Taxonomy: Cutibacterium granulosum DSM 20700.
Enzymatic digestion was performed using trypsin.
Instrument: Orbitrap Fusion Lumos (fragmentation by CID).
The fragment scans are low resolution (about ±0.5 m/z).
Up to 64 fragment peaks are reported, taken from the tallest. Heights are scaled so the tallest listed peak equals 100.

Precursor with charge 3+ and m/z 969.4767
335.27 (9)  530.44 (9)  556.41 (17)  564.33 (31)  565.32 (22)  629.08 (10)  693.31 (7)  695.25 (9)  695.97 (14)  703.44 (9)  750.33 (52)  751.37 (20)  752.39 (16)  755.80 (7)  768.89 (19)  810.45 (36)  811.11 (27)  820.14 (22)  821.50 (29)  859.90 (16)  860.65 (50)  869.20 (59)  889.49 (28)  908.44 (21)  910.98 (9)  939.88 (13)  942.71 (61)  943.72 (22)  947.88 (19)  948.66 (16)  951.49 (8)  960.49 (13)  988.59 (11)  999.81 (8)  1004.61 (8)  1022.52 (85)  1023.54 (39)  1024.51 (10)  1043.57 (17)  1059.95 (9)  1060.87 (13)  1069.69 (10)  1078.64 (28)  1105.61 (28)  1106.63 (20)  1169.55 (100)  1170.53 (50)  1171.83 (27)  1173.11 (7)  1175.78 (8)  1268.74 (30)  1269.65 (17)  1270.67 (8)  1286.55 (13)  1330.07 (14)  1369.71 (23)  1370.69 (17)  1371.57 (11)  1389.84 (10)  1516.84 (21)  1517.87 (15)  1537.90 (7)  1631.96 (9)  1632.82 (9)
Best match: ATIGGRPVHVASQDFTVM[Oxidation]GGSAGETQSTK with an M+1 precursor (confidence 80%); else ATIGGRPVHVASQ[Deamidated]DFTVM[Oxidation]GGSAGETQSTK (confidence 10%)
The 1 Da shift has two readings: isotope or deamidation.
Protein: Methylmalonyl-CoA carboxyltransferase (H641_04588, U1EZ43)
Measured neutral mass: 2905.408 Da (M+1 peak)
Peak identities for the leading candidate: y3 (335.27); y5 (564.33); y6 (693.31); y7 (750.33); y8 (821.50); y9 (908.44); y11 (1022.52); y12 (1169.55); y13 (1268.74); y14 (1369.71); y15 (1516.84); y23 2+ (1175.78); b6 (556.41); b9 (889.49); b10 (988.59); b11 2+ (530.44); b14 (1389.84); b14 2+ (695.25); b15 2+ (768.89); b17 2+ (869.20); b18 2+ (942.71); b22 2+ (1078.64); b24 2+ (1171.83); b26 2+ (1286.55); b27 2+ (1330.07); y11-H2O (1004.61); b16-H2O 2+ (810.45); b22-H2O 2+ (1069.69); b18 3+ or b13-H2O 2+ (629.08); y7 isotope (751.37); y11 isotope (1023.54); y12 isotope (1170.53); y13 isotope (1269.65); y14 isotope (1370.69); y15 isotope (1517.87)